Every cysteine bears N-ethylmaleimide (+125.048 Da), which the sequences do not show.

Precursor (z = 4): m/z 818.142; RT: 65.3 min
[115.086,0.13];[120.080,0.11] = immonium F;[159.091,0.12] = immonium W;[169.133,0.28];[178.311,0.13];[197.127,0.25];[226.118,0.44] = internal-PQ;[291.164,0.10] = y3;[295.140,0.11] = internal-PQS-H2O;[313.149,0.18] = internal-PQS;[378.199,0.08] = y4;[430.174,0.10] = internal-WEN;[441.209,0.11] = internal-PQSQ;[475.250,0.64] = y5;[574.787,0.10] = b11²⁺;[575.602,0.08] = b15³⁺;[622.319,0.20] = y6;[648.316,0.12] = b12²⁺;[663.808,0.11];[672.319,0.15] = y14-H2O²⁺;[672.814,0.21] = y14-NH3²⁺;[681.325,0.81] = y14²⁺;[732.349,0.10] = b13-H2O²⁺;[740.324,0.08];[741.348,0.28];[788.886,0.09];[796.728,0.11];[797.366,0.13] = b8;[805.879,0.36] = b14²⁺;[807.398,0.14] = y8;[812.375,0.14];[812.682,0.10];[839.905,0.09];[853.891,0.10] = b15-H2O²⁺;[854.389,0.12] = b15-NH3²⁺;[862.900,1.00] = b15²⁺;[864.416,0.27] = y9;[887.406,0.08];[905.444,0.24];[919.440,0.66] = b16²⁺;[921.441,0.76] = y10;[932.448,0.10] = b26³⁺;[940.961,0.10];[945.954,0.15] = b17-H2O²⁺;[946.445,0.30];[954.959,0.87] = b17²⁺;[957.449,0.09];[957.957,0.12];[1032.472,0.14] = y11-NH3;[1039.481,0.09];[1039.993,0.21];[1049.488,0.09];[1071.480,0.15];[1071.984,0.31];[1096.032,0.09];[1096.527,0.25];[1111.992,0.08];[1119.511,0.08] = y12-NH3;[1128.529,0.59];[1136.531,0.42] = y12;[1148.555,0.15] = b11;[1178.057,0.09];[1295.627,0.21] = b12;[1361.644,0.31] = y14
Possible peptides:
  FNGGGHINHTLFWENLAPQSQGGGQFPSSGK - 0.99
Modified residues: none
Calculated monoisotopic mass: 3268.5439 Da
Bonds covered: 15 of 30
Measured neutral mass: 3268.539 Da

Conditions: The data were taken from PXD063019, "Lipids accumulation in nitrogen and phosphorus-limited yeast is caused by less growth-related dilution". The study's record names Yarrowia lipolytica and Rhodotorula toruloides. Sample details: strain: IFO0880; material: cells; method: label-free data-dependent acquisition, Orbitrap Fusion Lumos. Peptides were produced with trypsin as the protease. The fragments were produced by HCD.